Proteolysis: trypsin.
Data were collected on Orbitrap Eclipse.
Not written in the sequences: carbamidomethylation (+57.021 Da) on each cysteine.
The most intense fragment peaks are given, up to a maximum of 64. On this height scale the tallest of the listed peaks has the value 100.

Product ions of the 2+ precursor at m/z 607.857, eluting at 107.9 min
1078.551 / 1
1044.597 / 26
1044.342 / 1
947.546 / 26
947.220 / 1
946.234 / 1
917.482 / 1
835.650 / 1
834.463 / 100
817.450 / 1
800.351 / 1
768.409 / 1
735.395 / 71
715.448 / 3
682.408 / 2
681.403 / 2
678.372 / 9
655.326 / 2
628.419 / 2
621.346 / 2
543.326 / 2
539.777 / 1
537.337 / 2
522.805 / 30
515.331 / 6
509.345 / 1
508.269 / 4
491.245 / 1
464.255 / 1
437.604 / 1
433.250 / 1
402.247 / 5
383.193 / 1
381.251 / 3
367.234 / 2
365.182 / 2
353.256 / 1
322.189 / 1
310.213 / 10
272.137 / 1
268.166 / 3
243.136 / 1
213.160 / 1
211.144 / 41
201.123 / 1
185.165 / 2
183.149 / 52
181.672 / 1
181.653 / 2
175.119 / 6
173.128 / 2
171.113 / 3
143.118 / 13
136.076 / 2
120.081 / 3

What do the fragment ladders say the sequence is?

Precursor at m/z 607.857 and 2+, hence neutral mass 1213.699 Da.

y fragments, read from the C-terminus, starting with one water and one proton (19.018):
y1 175.119: +156.101 = R
y2 322.189: +147.070 = F
y3 508.269: +186.080 = W
y4 621.346: +113.077 = L/I
y5 678.372: +57.026 = G
y6 735.395: +57.023 = G
y7 834.463: +99.068 = V
y8 947.546: +113.083 = L/I
y9 1044.597: +97.051 = P
Last y -> MH+ (whole peptide): 170.11 = possibly A + V, or G + L/I (order not shown)

b ions read from the N-terminal end; the starting point is a proton (1.007):
b2 171.113: +170.106 = possibly A + V, or G + L/I (order not shown)
b3 268.166: +97.053 = P
b4 381.251: +113.085 = L/I
b? 537.337: +156.086 = possibly R, or G + V (order not shown)

From these steps alone: <170.106>PLVGGLWFR. Any L could be I.

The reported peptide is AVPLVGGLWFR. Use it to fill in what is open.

170.106 = AV (calculated 170.106)
Peptide mass: 1213.697 Da (calculated).

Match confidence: 99%
Explained peaks:
120.08,immonium F
143.12,a2+
171.11,b2+
175.12,y1+
183.15,internal-PL-CO
185.17,internal-LV-CO
211.14,internal-PL
213.16,internal-LV
268.17,b3+
310.21,internal-VPL
322.19,y2+
353.26,a4+
367.23,internal-PLVG
381.25,b4+
491.25,y3-NH3+
508.27,y3+
509.35,a6+
522.81,y9++
537.34,b6+
621.35,y4+
678.37,y5+
735.40,y6+
834.46,y7+
947.55,y8+
1044.60,y9+